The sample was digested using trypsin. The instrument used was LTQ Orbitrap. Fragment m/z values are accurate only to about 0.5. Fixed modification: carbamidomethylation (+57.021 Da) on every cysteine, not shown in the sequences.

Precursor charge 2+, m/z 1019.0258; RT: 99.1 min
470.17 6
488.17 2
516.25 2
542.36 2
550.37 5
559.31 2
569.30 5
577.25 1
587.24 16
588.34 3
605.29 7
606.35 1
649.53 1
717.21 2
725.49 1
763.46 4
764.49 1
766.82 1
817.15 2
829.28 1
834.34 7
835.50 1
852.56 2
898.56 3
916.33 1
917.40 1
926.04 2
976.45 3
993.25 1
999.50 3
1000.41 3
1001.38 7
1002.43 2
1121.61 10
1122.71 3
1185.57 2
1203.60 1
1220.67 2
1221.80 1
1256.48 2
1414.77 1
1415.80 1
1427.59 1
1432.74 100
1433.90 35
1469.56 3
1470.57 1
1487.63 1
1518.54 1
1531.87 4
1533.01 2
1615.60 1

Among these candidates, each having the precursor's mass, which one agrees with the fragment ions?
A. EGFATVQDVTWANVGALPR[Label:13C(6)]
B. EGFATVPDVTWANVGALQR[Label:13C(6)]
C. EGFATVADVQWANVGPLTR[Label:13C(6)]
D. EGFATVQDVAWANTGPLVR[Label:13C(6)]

Final answer: B, EGFATVPDVTWANVGALQR[Label:13C(6)]. Looking at matched b and y ions, we get 9 for A, 18 for B, 8 for C and 8 for D.

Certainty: firm, 99%
Explained peaks: 1432.74 y13, 1433.90 y13 isotope, 587.24 b6-H2O, 1121.61 y10, 605.29 b6, 834.34 y8, 550.37 y5, 1531.87 y14, 763.46 y7, 1000.41 b10-NH3, 898.56 b9-H2O, 588.34 b6-H2O isotope, 1469.56 b14-H2O, 1122.71 y10 isotope, 999.50 b10-H2O, 488.17 b5-H2O, 1220.67 y11, 817.15 y15++, 852.56 y16++, 1256.48 b12-H2O, 1185.57 b11-H2O, 1533.01 y14 isotope, 835.50 y8 isotope, 1470.57 b14-H2O isotope, 764.49 y7 isotope, 606.35 b6 isotope, 1221.80 y11 isotope